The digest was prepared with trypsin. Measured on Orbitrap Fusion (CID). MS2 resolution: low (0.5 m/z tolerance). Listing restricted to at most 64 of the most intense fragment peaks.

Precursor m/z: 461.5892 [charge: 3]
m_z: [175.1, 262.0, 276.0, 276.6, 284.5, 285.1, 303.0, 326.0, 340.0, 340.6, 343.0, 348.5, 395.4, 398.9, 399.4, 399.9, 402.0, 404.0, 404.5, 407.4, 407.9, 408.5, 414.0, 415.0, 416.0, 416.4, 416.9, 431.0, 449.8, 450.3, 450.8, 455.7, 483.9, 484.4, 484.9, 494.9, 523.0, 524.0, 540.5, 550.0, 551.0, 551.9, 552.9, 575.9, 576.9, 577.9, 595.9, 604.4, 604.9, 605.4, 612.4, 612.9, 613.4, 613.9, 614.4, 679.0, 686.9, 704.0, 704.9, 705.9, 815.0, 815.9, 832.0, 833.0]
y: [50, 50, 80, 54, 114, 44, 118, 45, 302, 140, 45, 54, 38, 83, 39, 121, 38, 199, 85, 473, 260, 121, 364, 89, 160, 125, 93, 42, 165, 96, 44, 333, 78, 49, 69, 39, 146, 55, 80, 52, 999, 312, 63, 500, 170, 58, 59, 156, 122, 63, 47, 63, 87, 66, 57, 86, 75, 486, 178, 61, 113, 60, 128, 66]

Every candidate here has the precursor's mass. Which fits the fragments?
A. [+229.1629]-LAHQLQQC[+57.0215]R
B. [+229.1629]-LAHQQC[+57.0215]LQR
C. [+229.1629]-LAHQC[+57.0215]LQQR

Option B: [+229.1629]-LAHQQC[+57.0215]LQR. b and y ions with a match: 12 for A, 18 for B and 15 for C.

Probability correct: 99%
Peaks accounted for: 276.0 -> b3++, 303.0 -> y2, 340.0 -> b4++, 343.0 -> b1, 398.9 -> y3-NH3, 404.0 -> b5++, 414.0 -> b2, 415.0 -> b2 isotope, 416.0 -> y3, 416.4 -> y6++, 455.7 -> prec-H2O+++, 523.0 -> a3, 551.0 -> b3, 551.9 -> b3 isotope, 575.9 -> y4, 576.9 -> y4 isotope, 604.4 -> b8++, 679.0 -> b4, 704.0 -> y5, 704.9 -> y5 isotope, 832.0 -> y6, 833.0 -> y6 isotope